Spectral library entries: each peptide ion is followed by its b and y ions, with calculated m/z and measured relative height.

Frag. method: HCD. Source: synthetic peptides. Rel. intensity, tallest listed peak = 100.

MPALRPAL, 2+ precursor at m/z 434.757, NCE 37
132.102 6 y1+
203.139 1 y2+
229.101 2 b2+
300.138 3 b3+
300.192 16 y3+
369.237 14 y7++
456.293 11 y4+
569.377 38 y5+
640.414 100 y6+
666.376 2 b6+
737.467 64 y7+

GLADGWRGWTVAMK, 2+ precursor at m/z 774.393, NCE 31
147.113 100 y1+
171.113 22 b2+
242.150 8 b3+
278.153 90 y2+
349.190 70 y3+
357.177 6 b4+
448.259 20 y4+
549.307 8 y5+
550.767 10 b10++
596.308 96 y10++
635.820 7 b12++
653.822 5 y11++
689.340 9 y12++
756.379 18 b7+
792.407 8 y7+
999.480 10 b9+
1100.527 41 b10+
1199.596 44 b11+
1270.633 77 b12+
1401.673 34 b13+

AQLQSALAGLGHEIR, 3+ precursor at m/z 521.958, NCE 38
175.119 27 y1+
200.103 100 b2+
277.656 13 y4++
288.203 32 y2+
313.187 19 b3+
391.219 18 y7++
426.738 21 y8++
483.280 24 y9++
554.305 15 y4+
611.326 56 y5+
724.410 11 y6+
781.432 71 y7+
852.469 79 y8+
965.553 33 y9+
1036.590 14 y10+
1123.622 36 y11+

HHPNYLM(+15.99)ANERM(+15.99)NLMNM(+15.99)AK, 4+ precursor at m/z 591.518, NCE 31
147.113 16 y1+
217.100 3 b5+++
218.150 8 y2+
243.614 25 b4++
275.125 84 b2+
325.146 54 b5++
381.688 21 b6++
455.205 18 b7++
479.228 8 y4+
486.221 40 b4+
570.770 2 y9++
635.291 9 y10++
649.284 100 b5+
692.312 23 y11++
696.983 4 y17+++
727.831 57 y12++
762.368 30 b6+
801.349 60 y13++
837.396 7 y7+
857.891 8 y14++

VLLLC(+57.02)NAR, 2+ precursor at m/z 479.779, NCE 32
175.119 5 y1+
213.160 51 b2+
246.156 2 y2+
260.618 1 y4++
317.160 4 y5++
326.244 8 b3+
360.199 6 y3+
373.703 3 y6++
430.245 1 y7++
439.328 1 b4+
520.230 50 y4+
633.314 69 y5+
746.398 100 y6+
859.482 13 y7+

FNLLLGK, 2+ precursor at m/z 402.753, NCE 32
147.113 26 y1+
204.134 100 y2+
262.119 57 b2+
317.218 100 y3+
375.203 11 b3+
430.302 41 y4+
488.287 1 b4+
543.386 40 y5+
657.429 31 y6+

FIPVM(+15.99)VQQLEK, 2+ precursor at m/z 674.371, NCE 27
147.113 2 y1+
261.160 5 b2+
276.155 1 y2+
358.213 1 b3+
389.239 1 y3+
446.234 1 y7++
457.281 1 b4+
495.768 1 y8++
517.298 1 y4+
544.294 100 y9++
600.836 1 y10++
604.316 1 b5+
645.357 2 y5+
703.385 1 b6+
744.425 3 y6+
831.443 1 b7+
891.460 6 y7+
959.502 1 b8+
990.529 1 y8+
1072.586 1 b9+
1087.582 12 y9+
1201.629 1 b10+

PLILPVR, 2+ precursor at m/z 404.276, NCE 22
175.119 3 y1+
211.144 55 b2+
242.666 1 y4++
274.187 1 y2+
299.208 1 y5++
324.228 20 b3+
355.750 1 y6++
371.240 26 y3+
437.312 5 b4+
484.324 38 y4+
534.365 1 b5+
597.408 100 y5+
633.433 1 b6+
710.492 27 y6+

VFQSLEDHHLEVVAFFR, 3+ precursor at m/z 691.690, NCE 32
175.119 10 y1+
247.144 25 b2+
322.187 4 y2+
375.203 9 b3+
462.235 4 b4+
469.256 8 y3+
540.293 20 y4+
559.311 14 y9++
603.799 1 b10++
627.841 36 y10++
639.361 23 y5+
668.320 8 b11++
685.354 9 y11++
717.854 3 b12++
738.430 20 y6+
749.875 18 y12++
806.418 27 y13++
849.934 100 y14++
867.472 35 y7+
913.963 37 y15++
980.556 37 y8+
987.497 22 y16++
1093.506 1 b9+
1117.615 25 y9+
1254.674 7 y10+
1369.701 3 y11+

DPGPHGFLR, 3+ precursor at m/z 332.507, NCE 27
175.119 17 y1+
213.087 5 b2+
218.139 3 y3++
246.650 2 y4++
270.108 1 b3+
288.203 22 y2+
315.180 75 y5++
363.706 24 y6++
392.217 90 y7++
411.201 24 b8++
435.271 17 y3+
440.743 32 y8++
492.293 100 y4+
629.352 32 y5+
726.405 4 y6+
783.426 7 y7+